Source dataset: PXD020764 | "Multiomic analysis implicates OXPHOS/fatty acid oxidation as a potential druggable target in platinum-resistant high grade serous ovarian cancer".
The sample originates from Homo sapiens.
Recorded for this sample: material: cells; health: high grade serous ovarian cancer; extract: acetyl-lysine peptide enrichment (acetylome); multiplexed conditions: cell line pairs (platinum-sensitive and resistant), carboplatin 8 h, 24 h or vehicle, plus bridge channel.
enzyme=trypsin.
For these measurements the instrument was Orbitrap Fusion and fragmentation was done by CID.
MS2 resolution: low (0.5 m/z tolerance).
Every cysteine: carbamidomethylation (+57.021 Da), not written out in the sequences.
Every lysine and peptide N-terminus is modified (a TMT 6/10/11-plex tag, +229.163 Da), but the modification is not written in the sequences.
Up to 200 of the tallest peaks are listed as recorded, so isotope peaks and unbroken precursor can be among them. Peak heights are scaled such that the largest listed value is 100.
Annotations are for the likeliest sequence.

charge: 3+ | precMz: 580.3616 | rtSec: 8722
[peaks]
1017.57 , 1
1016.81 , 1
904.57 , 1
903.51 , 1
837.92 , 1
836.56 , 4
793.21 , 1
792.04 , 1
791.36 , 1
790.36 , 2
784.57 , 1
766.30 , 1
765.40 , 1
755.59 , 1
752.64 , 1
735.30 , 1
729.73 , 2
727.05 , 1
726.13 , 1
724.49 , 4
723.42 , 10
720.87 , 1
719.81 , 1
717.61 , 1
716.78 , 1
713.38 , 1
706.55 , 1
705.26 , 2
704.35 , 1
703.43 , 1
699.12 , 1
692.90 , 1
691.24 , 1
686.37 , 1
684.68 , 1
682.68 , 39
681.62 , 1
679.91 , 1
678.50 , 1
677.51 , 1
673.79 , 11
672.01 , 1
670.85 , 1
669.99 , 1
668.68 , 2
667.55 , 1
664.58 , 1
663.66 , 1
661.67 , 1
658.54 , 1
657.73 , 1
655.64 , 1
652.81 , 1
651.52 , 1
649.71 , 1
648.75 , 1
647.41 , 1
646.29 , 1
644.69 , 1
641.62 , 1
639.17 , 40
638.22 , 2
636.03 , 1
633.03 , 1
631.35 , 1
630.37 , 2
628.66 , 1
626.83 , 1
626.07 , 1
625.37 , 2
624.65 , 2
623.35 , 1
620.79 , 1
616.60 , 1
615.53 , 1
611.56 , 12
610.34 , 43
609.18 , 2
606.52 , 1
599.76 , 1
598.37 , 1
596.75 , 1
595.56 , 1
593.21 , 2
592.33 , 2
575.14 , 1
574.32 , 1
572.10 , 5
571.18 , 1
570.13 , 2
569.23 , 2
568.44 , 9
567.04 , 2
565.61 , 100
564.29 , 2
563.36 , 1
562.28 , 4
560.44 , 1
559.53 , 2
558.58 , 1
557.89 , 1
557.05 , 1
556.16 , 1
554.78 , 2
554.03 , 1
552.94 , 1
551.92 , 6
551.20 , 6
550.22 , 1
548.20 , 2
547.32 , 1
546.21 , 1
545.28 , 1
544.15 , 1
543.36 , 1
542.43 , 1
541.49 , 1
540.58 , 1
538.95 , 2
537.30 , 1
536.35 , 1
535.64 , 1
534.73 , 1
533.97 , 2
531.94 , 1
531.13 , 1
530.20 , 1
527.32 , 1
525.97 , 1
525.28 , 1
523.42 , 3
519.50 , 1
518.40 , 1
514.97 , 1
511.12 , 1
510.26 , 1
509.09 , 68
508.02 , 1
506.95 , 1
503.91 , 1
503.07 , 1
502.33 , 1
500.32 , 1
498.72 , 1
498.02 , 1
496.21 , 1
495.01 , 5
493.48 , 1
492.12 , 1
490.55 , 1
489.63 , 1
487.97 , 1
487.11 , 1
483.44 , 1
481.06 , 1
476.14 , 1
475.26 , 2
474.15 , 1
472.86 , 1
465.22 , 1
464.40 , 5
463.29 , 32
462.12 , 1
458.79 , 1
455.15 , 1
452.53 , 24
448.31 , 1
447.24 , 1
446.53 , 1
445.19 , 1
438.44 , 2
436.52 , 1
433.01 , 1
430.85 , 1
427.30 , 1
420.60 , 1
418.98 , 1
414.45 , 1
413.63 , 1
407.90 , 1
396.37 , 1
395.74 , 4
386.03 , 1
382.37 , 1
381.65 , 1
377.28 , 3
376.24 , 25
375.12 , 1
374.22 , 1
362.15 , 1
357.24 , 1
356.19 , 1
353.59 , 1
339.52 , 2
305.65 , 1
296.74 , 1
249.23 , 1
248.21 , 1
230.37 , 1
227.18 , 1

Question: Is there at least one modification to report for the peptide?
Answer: No, nothing to report.

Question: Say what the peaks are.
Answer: 376.24 y1 +K, 463.29 y2 +S, 610.34 y3 +F, 723.42 y4 +L, 836.56 y5 +L, 395.74 b4^2, 452.53 b5^2 +I, 509.09 b6^2 +L, 565.61 b7^2 +L, 639.17 b8^2 +F, 682.68 b9^2 +S, 592.33 y3-18, 673.79 y9^2 or b9-18^2, 377.28 y1 iso1, 464.40 y2 iso1, 724.49 y4 iso1

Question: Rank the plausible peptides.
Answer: YHFLILLFSK
Reliability: 99%

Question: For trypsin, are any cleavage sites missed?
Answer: None present.